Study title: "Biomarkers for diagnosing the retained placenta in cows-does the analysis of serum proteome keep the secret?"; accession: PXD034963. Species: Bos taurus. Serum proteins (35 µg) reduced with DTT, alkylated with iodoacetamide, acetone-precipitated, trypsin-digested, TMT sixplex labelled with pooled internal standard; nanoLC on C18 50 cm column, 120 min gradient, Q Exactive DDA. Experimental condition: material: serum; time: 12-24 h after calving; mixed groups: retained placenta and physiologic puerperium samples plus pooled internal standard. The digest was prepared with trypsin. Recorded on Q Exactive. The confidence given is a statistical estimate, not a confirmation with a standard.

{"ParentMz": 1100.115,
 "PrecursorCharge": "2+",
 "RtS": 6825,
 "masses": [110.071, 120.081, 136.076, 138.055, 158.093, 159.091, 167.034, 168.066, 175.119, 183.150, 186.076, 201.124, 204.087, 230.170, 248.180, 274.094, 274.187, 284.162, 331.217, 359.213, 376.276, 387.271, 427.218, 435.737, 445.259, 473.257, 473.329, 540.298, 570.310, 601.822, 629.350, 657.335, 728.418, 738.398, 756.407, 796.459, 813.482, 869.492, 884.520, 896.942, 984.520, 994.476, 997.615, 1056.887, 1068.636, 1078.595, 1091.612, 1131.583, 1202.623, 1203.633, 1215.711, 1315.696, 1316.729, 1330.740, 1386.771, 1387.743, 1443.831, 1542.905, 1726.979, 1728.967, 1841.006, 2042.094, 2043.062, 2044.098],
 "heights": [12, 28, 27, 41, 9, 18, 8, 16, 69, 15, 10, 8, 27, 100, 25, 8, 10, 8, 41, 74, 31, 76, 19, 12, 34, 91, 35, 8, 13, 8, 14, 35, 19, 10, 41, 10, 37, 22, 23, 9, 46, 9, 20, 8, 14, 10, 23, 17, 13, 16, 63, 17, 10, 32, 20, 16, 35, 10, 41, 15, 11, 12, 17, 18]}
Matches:
  [+229.1629]-ENPSVIDFALAPITDLVR	0.99
Modifications: a TMT 6/10/11-plex tag on the N-terminus
Molecular formula: C97[13C]4H164N23[15N]O30
Calculated mass: 2198.2150 Da
Bonds covered: 14 of 17
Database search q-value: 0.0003
Observed mass: 2198.215 Da
Residues the ladder does not order: P12-D15
Annotated peaks: 120.081 is immonium F, 158.093 is y1-NH3, 175.119 is y1, 230.170 is whole tag, 274.187 is y2, 284.162 is int PSV, 331.217 is a1, 359.213 is b1, 387.271 is y3, 427.218 is int PITD, 445.259 is a2, 473.257 is b2, 540.298 is int PITDL, 570.310 is b3, 629.350 is a4, 657.335 is b4, 728.418 is a5, 738.398 is b5-H2O, 756.407 is b5, 796.459 is y7-NH3, 813.482 is y7, 869.492 is b6, 884.520 is y8, 984.520 is b7, 997.615 is y9, 1068.636 is y10, 1091.612 is p-NH3++, 1131.583 is b8, 1202.623 is b9, 1203.633 is b9 isotope, 1215.711 is y11, 1315.696 is b10, 1330.740 is y12, 1386.771 is b11, 1443.831 is y13, 1542.905 is y14, 1726.979 is y16, 1841.006 is y17